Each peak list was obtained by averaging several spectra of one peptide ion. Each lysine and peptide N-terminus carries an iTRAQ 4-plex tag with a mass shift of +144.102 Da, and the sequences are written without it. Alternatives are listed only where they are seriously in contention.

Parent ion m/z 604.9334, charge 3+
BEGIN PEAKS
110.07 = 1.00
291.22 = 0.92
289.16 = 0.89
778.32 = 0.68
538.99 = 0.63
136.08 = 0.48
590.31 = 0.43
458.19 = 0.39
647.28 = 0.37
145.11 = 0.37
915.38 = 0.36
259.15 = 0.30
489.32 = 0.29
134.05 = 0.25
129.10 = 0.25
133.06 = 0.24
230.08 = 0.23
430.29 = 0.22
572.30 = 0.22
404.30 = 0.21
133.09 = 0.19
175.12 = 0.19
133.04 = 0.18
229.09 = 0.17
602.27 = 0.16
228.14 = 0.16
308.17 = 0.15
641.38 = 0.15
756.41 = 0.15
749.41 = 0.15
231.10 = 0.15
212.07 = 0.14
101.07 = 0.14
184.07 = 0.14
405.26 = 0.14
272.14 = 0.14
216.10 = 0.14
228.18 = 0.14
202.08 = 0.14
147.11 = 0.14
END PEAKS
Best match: NFTT[Phospho]PIHMNEDNR, probability 80%; alternatively NFT[Phospho]TPIHMNEDNR, probability 20%
The site of the modification is ambiguous.
Identified fragments, taking the likeliest candidate: 175.12 y1 | 289.16 y2 | 647.28 y5 | 778.32 y6 | 915.38 y7 | 458.19 y7++ | 259.15 b1 | 272.14 y2-NH3 | 590.31 b4-H3PO4 | 202.08 int(DN-CO) | 230.08 int(DN) | 110.07 imm(H) | 145.11 whole tag

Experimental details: Species sampled: Plasmodium falciparum. The spectra were recorded with HCD fragmentation.